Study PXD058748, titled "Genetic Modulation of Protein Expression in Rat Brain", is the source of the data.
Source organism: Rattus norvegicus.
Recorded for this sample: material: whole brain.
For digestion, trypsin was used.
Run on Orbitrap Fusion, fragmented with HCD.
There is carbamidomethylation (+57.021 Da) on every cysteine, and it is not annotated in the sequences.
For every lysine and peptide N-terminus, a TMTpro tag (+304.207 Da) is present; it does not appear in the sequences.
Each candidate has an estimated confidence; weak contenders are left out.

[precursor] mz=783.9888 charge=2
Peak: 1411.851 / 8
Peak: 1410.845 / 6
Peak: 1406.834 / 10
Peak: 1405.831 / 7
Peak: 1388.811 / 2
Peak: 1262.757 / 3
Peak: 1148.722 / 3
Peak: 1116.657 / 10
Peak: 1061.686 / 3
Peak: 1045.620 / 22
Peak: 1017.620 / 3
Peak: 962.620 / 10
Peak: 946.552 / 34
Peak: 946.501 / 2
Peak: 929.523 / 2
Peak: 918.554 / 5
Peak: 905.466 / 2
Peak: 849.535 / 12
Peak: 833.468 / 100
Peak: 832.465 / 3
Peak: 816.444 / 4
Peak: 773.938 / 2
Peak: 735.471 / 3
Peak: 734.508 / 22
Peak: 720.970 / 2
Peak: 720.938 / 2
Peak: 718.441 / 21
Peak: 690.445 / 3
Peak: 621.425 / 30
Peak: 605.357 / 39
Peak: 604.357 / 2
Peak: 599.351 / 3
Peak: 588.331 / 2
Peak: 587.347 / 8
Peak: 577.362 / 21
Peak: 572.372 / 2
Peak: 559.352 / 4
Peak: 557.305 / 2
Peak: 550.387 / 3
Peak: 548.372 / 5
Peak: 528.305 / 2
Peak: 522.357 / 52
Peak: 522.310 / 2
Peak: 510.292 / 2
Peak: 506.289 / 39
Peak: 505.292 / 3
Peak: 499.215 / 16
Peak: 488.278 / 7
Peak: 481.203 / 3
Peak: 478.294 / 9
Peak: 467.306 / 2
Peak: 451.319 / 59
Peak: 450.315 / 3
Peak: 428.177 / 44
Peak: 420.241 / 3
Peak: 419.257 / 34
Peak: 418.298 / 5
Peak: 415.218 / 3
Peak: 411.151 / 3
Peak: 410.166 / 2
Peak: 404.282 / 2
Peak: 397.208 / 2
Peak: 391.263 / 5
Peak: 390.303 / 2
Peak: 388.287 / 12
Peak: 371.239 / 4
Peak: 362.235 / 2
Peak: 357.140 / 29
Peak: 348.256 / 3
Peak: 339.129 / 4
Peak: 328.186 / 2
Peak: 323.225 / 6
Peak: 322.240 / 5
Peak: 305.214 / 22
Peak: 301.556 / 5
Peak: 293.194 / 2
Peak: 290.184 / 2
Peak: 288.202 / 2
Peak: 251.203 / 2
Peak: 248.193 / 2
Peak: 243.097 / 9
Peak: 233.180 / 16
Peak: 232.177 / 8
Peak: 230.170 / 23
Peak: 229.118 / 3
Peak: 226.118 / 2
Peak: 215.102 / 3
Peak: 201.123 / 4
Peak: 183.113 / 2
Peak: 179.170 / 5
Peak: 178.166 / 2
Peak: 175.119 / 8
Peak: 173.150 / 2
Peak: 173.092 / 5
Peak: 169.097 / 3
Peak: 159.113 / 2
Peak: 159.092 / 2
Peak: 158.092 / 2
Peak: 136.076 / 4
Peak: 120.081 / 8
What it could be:
#1 NSVIDLLGK [0.70]
What each peak is: 201.123 (internal-ID-CO), 229.118 (internal-ID), 305.214 (cleaved tag), 328.186 (internal-VID), 391.263 (a1), 415.218 (internal-SVID), 419.257 (b1), 451.319 (y1), 478.294 (a2), 488.278 (b2-H2O), 506.289 (b2), 577.362 (a3), 587.347 (b3-H2O), 588.331 (b3-NH3), 605.357 (b3), 621.425 (y3), 690.445 (a4), 718.441 (b4), 734.508 (y4), 816.444 (b5-NH3), 833.468 (b5), 849.535 (y5), 918.554 (a6), 929.523 (b6-NH3), 946.552 (b6), 962.620 (y6), 1061.686 (y7), 1116.657 (b8), 1148.722 (y8)